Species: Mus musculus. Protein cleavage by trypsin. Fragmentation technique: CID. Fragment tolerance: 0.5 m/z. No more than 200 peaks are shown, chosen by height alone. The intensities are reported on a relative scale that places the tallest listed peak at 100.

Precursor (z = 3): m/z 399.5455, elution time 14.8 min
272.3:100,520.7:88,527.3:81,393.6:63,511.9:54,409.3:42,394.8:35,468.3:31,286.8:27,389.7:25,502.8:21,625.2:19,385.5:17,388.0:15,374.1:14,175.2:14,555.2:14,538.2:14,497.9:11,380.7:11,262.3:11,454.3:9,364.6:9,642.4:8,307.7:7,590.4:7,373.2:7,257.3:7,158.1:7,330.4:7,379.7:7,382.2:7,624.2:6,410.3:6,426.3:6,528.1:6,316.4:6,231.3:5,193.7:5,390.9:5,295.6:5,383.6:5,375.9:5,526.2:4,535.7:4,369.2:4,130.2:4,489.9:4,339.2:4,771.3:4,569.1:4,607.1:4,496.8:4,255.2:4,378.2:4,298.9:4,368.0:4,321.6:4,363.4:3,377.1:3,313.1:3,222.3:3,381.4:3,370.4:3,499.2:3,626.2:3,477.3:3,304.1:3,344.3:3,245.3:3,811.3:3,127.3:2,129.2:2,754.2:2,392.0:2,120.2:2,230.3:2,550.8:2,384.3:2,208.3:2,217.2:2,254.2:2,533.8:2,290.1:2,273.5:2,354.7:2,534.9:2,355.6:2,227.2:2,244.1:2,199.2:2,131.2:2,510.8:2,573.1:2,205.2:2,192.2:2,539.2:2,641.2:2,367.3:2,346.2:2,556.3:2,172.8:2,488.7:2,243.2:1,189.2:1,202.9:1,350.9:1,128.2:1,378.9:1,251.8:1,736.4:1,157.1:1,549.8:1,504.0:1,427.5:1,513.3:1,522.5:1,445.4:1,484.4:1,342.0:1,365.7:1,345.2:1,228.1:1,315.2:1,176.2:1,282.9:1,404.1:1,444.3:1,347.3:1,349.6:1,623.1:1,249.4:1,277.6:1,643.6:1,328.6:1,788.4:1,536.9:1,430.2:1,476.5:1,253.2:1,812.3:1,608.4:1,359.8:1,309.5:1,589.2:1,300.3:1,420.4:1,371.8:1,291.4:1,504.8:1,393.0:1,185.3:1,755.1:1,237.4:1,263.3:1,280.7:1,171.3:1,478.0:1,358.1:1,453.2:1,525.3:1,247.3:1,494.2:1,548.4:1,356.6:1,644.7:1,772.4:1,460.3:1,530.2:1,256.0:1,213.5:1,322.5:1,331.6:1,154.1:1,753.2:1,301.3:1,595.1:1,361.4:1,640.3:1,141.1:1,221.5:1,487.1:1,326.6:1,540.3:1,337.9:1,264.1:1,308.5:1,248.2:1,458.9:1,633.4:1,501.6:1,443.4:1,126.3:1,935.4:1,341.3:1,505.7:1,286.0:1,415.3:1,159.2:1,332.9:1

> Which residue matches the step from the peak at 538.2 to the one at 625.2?
The spacing of 87.0 matches serine (S), whose residue mass is 87.0.

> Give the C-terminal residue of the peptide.
That is arginine (R).

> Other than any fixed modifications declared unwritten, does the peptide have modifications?
Yes, the peptide bears a TMT 6/10/11-plex tag on the N-terminus.

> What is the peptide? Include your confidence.
[TMT6plex]-RGESEFSR (99%)

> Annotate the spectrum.
393.6,precursor-H2O^3+
511.9,b7^2+
409.3,y3
468.3,b6^2+
286.8,b3^2+
502.8,b7-H2O^2+
625.2,y5
175.2,y1
555.2,b3-NH3
538.2,y4
262.3,y2
642.4,b4-NH3
410.3,y3 13C
626.2,y5 13C
811.3,y7
120.2,immonium F
539.2,y4 13C
556.3,b3-NH3 13C
812.3,y7 13C